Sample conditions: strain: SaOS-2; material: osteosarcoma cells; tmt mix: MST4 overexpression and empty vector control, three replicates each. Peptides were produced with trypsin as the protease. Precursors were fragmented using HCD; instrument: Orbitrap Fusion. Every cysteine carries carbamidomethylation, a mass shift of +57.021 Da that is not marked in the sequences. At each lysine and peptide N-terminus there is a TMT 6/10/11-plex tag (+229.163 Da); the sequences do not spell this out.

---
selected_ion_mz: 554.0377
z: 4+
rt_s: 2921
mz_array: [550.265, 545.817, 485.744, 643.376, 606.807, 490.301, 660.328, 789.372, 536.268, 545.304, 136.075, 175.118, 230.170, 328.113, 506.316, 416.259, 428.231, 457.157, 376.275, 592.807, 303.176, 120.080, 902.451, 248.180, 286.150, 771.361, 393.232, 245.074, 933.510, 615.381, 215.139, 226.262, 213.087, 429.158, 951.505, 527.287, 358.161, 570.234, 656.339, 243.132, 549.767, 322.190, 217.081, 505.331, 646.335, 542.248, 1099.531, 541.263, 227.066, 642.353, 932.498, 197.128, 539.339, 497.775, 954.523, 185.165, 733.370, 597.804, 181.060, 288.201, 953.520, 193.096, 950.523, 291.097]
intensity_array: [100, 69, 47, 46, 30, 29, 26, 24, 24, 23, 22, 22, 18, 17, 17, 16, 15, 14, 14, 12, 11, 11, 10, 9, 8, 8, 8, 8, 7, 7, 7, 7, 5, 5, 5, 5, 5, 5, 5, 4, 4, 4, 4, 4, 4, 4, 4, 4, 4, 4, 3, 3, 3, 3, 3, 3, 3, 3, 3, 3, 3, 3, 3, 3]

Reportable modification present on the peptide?
No modification to report.

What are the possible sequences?
YIHPDDELVLEDELQR
Reliability: confident

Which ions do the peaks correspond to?
imm(Y) = 136.075; y1 = 175.118; internal PD = 213.087; internal EL-CO = 215.139; internal DE-CO = 217.081; internal DE-H2O = 227.066; whole tag = 230.170; internal EL = 243.132; internal DE = 245.074; y2-NH3 = 286.150; y2 = 303.176; b3++ = 322.190; internal PDD = 328.113; internal DEL = 358.161; b1 = 393.232; y3 = 416.259; b5++ = 428.231; internal PDDE = 457.157; b6++ = 485.744; b2 = 506.316; y4-H2O = 527.287; b7-H2O++ = 541.263; y4 = 545.304; b7++ = 550.265; b8-H2O++ = 597.804; b8++ = 606.807; a3 = 615.381; b3 = 643.376; b9++ = 656.339; y5 = 660.328; y6-H2O = 771.361; y6 = 789.372; y7 = 902.451; b7 = 1099.531